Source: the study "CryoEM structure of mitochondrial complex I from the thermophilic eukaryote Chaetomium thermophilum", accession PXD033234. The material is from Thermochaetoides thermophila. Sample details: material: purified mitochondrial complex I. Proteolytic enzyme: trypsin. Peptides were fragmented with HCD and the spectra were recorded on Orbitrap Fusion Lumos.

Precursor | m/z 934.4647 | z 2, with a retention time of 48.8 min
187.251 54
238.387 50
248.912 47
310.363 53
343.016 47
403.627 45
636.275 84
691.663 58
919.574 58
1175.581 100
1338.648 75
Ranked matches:
* VTTEVYGGDVLFEWPR - 0.60
Peak annotations:
1175.58 y10+
1338.65 y11+